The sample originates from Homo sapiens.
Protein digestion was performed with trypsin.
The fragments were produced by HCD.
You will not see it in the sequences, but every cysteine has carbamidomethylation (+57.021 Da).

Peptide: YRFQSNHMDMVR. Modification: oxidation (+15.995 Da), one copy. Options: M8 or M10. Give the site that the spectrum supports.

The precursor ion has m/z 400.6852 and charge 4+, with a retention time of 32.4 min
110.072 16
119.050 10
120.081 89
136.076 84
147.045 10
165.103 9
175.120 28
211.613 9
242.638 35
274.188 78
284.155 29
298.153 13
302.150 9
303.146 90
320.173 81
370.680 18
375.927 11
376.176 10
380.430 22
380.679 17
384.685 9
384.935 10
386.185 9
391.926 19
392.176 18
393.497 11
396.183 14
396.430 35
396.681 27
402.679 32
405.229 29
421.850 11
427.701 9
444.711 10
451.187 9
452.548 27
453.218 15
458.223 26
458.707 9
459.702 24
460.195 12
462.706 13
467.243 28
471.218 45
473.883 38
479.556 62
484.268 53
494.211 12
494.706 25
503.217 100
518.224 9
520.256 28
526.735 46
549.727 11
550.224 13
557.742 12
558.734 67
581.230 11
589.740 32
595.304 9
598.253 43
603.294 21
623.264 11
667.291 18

y3+ at 405.229, y4+ at 520.256 and b9++ at 598.253: consistent with M8, not with M10. It sits on M8: YRFQSNHM[Oxidation]DMVR.

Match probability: 0.99
Ion assignments: Imm-H 110.072, Imm-F 120.081, Imm-Y 136.076, y1+ 175.120, y2+ 274.188, b4++ 298.153, b2-NH3+ 303.146, b2+ 320.173, y6-CH4SO++ 370.680, prec-CH4SO++++ 384.685, prec-CH4SO++++ isotope 384.935, prec-H2O++++ 396.183, prec-NH3++++ 396.430, prec-NH3++++ isotope 396.681, y6++ 402.679, y3+ 405.229, y7-CH4SO++ 427.701, y7-NH3++ 451.187, b7-NH3++ 458.707, y7++ 459.702, b3+ 467.243, y8-CH4SO++ 471.218, y11+++ 479.556, y8-H2O++ 494.211, y8-NH3++ 494.706, y8++ 503.217, y4+ 520.256, y9-NH3++ 558.734, b9-NH3++ 589.740, b4+ 595.304, b9++ 598.253, y5-CH4SO+ 603.294, y5+ 667.291